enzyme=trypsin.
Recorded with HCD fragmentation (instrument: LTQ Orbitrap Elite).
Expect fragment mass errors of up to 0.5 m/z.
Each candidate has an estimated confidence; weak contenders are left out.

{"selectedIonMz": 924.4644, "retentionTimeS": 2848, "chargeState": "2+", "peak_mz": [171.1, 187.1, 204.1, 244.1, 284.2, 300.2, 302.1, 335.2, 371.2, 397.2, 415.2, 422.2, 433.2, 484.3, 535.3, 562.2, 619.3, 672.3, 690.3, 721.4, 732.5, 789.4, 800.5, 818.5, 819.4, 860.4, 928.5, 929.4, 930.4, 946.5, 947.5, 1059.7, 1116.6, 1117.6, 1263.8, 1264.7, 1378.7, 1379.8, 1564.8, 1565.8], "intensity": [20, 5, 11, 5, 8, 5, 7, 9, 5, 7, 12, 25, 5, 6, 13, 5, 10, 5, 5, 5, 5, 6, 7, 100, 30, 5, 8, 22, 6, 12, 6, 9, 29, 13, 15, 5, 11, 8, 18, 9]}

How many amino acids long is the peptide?
Residues: 18.

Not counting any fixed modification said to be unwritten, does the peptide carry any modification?
None.

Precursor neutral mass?
The expression (m/z − 1.00728) × 2 evaluates to 1846.914 Da.

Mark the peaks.
y2: 204.1
y3: 335.2
y4: 422.2
y5: 535.3
y7: 721.4
y8: 818.5
y9: 946.5
y10: 1059.7
y11: 1116.6
y12: 1263.8
y13: 1378.7
y13²⁺: 690.3
y15: 1564.8
b2: 171.1
b3: 284.2
b7: 732.5
b8: 789.4
y2-NH3: 187.1
y8-H2O: 800.5
y9-H2O: 928.5
y9-NH3: 929.4
y8 13C: 819.4
y9-NH3 13C: 930.4
y9 13C: 947.5
y11 13C: 1117.6
y12 13C: 1264.7
y13 13C: 1379.8
y15 13C: 1565.8

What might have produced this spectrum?
VAIGEDFGLQPGEISMGK
P(correct): 99%

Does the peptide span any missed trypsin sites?
It has none.

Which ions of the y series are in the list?
y2, y3, y4, y5, y7, y8, y9, y10, y11, y12, y13 and y15.

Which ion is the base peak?
m/z 818.5 is due to y8, that is, the last 8 residues (PGEISMGK), charge 1+.

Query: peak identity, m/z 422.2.
The identity of the m/z 422.2 peak is y4: the last 4 residues (SMGK), charge 1+.